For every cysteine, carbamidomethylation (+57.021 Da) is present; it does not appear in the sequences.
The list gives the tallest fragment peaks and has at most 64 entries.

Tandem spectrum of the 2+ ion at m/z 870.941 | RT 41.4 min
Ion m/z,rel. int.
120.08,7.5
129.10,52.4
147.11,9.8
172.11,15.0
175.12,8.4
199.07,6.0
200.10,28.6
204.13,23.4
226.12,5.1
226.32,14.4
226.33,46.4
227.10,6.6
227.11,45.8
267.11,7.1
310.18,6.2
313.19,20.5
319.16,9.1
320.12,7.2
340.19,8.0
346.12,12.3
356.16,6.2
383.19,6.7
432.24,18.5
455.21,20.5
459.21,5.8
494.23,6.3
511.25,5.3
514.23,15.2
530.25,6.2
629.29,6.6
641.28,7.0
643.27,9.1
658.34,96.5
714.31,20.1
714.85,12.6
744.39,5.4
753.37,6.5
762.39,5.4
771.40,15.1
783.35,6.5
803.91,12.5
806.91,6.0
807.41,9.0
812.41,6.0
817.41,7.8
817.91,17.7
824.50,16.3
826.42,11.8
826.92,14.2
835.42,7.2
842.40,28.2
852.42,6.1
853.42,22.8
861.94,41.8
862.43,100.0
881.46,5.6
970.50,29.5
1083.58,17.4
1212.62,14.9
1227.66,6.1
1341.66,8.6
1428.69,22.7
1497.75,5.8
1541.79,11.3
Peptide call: QALSEEIKKAEGTEHA (0.99)
Mods: none
Intensity explained: 55%
Backbone bonds with an ion: 14 of 15
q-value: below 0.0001
Protein match: Guanylate kinase (Guk1, A6HEY0)
Residues: 204-219
Protein's organism: Rattus norvegicus
Order not fixed by the main ion series: G12-T13
Annotation:
* 172.11 = a2+
* 200.10 = b2+
* 227.11 = y2+
* 267.11 = internal EH
* 313.19 = b3+
* 346.12 = internal SEE
* 356.16 = y3+
* 383.19 = b4-NH3+
* 459.21 = internal LSEE
* 511.25 = b5-H2O+
* 514.23 = y5+
* 641.28 = b6-NH3+
* 643.27 = y6+
* 714.31 = y7+
* 714.85 = y13++
* 762.39 = y14-H2O++
* 806.91 = y15++
* 807.41 = y15++ M+1
* 817.41 = b15-H2O++
* 817.91 = b15-NH3++
* 826.42 = b15++
* 826.92 = b15++ M+1
* 842.40 = y8+
* 861.94 = p-H2O++
* 862.43 = p-NH3++
* 970.50 = y9+
* 1083.58 = y10+
* 1212.62 = y11+
* 1227.66 = b11+
* 1341.66 = y12+
* 1428.69 = y13+
* 1497.75 = b14-NH3+
* 1541.79 = y14+

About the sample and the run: Derived from Rattus norvegicus. Experimental condition: strain: Brown Norway; material: visual cortex; treatment: orchiectomy. The digesting enzyme was trypsin. Measurements were performed with Orbitrap Exploris 480 as the instrument.